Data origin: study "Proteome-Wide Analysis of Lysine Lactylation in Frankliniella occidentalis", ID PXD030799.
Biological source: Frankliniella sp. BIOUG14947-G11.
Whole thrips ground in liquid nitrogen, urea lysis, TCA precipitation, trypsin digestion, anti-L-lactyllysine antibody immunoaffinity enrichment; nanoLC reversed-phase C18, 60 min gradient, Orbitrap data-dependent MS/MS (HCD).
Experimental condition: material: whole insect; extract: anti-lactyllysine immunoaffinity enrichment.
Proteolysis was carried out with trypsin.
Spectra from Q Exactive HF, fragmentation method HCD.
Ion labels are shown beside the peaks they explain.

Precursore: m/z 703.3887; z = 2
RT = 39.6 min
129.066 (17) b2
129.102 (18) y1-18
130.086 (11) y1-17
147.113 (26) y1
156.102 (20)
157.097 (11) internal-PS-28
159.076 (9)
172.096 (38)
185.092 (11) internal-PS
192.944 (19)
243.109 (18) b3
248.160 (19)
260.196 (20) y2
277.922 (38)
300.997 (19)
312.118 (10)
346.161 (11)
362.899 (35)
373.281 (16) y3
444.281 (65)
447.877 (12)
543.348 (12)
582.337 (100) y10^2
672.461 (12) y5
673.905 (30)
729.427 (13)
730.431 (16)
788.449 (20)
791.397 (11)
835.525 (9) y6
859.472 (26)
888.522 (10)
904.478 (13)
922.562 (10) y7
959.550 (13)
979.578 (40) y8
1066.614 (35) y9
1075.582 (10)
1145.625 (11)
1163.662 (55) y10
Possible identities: {"GANPSGSYK(lac)VIIK": 0.90}
PTMs: lactylation on K9
Monoisotopic mass: 1404.7613 Da
Share of listed intensity explained: 46%
Bonds covered: 10 of 12
Source protein: Apolipophorins (LOC113210405, A0A9C6UD72)
Position in protein: 1424-1436
Observed mass: 1404.763 Da